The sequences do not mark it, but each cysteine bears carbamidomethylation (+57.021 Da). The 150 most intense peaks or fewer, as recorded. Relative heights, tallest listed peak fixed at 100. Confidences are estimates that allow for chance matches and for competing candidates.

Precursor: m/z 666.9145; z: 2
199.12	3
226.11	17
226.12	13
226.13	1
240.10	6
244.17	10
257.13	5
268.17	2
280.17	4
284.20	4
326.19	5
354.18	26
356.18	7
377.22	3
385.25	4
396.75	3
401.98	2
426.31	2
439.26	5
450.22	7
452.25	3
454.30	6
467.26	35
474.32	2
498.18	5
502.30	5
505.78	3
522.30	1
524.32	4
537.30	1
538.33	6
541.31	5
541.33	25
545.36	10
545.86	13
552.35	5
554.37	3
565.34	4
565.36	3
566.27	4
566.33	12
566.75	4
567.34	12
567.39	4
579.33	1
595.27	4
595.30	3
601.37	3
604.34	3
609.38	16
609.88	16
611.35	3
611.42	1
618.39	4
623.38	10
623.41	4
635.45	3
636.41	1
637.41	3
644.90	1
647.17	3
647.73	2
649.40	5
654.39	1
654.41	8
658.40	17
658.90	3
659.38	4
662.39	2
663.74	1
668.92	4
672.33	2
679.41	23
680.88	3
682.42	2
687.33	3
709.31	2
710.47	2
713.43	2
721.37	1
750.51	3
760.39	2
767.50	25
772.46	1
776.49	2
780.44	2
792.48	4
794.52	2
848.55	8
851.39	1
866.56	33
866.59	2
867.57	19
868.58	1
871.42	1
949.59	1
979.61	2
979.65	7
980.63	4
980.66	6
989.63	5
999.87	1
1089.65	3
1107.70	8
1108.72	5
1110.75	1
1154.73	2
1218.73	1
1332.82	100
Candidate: PQQIVIIPVTPK
P(correct): 0.99
Chemical formula: C63H109N15O16
Theoretical neutral mass: 1331.8177 Da
Backbone bonds with an ion: 8 of 11
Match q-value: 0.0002
Protein match: Proline--tRNA ligase (proS, B2UL92)
Neutral mass: 1331.814 Da
Order not fixed by the main ion series: P8-T10, P11-K12
Annotated peaks:
* 244.17 = y2
* 541.33 = y5
* 654.41 = y6
* 767.50 = y7
* 866.56 = y8
* 979.65 = y9
* 1107.70 = y10
* 554.37 = y10^2
* 618.39 = y11^2
* 226.12 = b2
* 354.18 = b3
* 467.26 = b4
* 566.33 = b5
* 679.41 = b6
* 792.48 = b7
* 1089.65 = b10
* 636.41 = y6-H2O
* 848.55 = y8-H2O
* 545.36 = y10-H2O^2
* 545.86 = y10-NH3^2
* 1218.73 = y11-NH3
* 609.38 = y11-H2O^2
* 662.39 = b6-NH3
* 326.19 = a3
* 538.33 = a5
* 658.40 = parent-NH3^2
* 1332.82 = parent
* 454.30 = int(QIVI)
* 609.88 = y11-H2O^2+i
* 658.90 = parent-NH3^2+i
* 867.57 = y8+i
* 980.66 = y9+i

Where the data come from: Sample origin: Akkermansia muciniphila ATCC BAA-835. Recorded for this sample: strain: ATCC BAA-835; treatment: monoculture; medium: BHI base medium; material: cell pellet; time: 24 h. Cleavage enzyme: trypsin. These spectra were measured on timsTOF Pro.